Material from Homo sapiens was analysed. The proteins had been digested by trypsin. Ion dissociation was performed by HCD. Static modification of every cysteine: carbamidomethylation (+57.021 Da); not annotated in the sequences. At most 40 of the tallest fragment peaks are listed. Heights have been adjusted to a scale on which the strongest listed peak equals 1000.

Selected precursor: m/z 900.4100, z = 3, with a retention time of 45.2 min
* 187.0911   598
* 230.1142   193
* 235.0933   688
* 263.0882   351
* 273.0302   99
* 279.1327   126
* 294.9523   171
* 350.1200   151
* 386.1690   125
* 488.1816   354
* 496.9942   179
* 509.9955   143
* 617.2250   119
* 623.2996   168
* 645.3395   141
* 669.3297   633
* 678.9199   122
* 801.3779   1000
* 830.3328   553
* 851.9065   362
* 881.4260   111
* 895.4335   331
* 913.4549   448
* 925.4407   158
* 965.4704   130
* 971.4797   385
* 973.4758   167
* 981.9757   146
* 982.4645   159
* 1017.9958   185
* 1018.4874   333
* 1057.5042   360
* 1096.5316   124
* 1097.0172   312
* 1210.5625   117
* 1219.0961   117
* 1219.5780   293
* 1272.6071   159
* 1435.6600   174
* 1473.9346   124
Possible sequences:
1) MMSSASAAGTQQIYSQGSPFPSGHSGK | 90%
Modified residues: none; Molecular formula: C113H175N33O40S2; Monoisotopic mass: 2698.2115 Da; Precursor neutral mass: 2698.208 Da; Order not shown by the fragments: S4-A5, S6-A8, G9-I13, S15-Q16, G17-S18, P19-F20, P21-K27
What each peak is: 669.3297 = y7, 913.4549 = y9, 1057.5042 = y11, 1272.6071 = y13, 1435.6600 = y14, 981.9757 = y19^2, 1096.5316 = y22^2, 1219.0961 = y25^2, 263.0882 = b2, 350.1200 = b3, 895.4335 = y9-H2O, 982.4645 = y10-H2O, 1210.5625 = y25-NH3^2, 235.0933 = a2, 230.1142 = int ASA